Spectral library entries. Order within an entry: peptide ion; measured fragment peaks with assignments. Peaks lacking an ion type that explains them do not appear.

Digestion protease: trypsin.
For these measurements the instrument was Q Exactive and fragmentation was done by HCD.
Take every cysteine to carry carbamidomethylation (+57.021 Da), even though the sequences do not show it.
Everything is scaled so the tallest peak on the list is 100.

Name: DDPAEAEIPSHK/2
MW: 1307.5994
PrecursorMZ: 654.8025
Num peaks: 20
129.102 12 y1-H2O
147.112 8 y1
298.138 21 int(PAE)
328.112 13 b3
369.175 9 int(PAEA)
399.149 10 b4
468.254 52 y4
498.220 7 int(PAEAE)
528.189 13 b5
530.772 14 y10-H2O(2+)
539.777 100 y10(2+)
581.340 12 y5
710.378 15 y6
728.266 7 b7
781.416 34 y7
841.349 6 b8
892.437 6 y8-H2O
910.457 31 y8
981.497 15 y9
1078.538 7 y10
Estimated probability: 0.99

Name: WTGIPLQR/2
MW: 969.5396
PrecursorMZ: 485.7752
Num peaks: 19
70.066 32 immonium P
74.060 19 immonium T
84.045 10 immonium Q-NH3
86.097 95 immonium L/I
159.091 63 immonium W
175.118 26 y1
183.148 10 int(IP-CO)
211.143 7 int(IP)
257.159 22 y4(2+)
260.138 13 a2
288.131 13 b2
303.175 7 y2
327.143 19 b3-H2O
339.201 6 int(PLQ)
345.154 11 b3
496.284 7 y4-NH3
513.312 100 y4
683.416 59 y6
784.462 30 y7
Estimated probability: 0.99

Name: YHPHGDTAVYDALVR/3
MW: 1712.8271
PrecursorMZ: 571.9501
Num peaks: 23
136.075 56 immonium Y
143.117 10 int(AV-CO)
171.112 7 int(AV)
175.118 24 y1
235.117 7 int(HP)
251.101 17 int(YD-CO)
273.133 7 a2
274.185 22 y2
279.096 10 int(YD)
301.128 23 b2
354.145 6 b6(2+)
387.269 11 y3
395.665 19 b7-H2O(2+)
404.669 21 b7(2+)
431.183 20 b8-H2O(2+)
440.188 33 b8(2+)
458.307 45 y4
579.249 11 int(PHGDTA)
736.395 100 y6
835.468 27 y7
861.359 13 b8-H2O
879.369 40 b8
978.435 22 b9
Estimated probability: 0.99

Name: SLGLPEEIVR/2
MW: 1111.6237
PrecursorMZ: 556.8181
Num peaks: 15
86.097 42 immonium L/I
143.117 9 int(LG-CO)
171.112 5 int(LG)
173.128 50 a2
175.118 12 y1
201.122 30 b2
258.143 63 b3
343.232 17 a4
371.226 3 b4
371.706 21 y6(2+)
516.310 2 y4
645.356 2 y5
742.404 100 y6
855.485 2 y7
912.510 32 y8
Estimated probability: 0.98